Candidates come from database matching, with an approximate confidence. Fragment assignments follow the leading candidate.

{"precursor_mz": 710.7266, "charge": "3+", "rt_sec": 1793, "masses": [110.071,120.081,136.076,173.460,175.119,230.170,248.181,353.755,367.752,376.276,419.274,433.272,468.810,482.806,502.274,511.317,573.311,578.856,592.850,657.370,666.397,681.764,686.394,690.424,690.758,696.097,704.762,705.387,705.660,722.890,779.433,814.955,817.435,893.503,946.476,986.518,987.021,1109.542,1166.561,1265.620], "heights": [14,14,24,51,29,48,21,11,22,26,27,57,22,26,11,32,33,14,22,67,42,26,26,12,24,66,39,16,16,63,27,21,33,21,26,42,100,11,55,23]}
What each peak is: imm. F 120.08, imm. Y 136.08, y1 175.12, tag ion 230.17, b2²⁺ 367.75, b3²⁺ 433.27, b4²⁺ 482.81, y4 502.27, b5²⁺ 511.32, y5 573.31, b6²⁺ 592.85, b7²⁺ 657.37, y6 686.39, b8²⁺ 722.89, b9²⁺ 779.43, b10²⁺ 814.96, y7 817.44, y8 946.48, y9 1109.54, y10 1166.56, y11 1265.62
Assignment: [TMT6plex]-K[TMT6plex]FMVGYEMLAQAQR
Confidence: 99%
Molecular formula: C90[13C]8H158N22[15N]2O24S2
Calculated mass: 2129.1531 Da
Backbone bonds with an ion: 10 of 13
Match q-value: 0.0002

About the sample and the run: The sample analysed here came from Homo sapiens. Experimental condition: material: sperm from semen; clinical group: normal. Cleaved with trypsin. The measurements used Orbitrap Fusion as the mass spectrometer and HCD for fragmentation.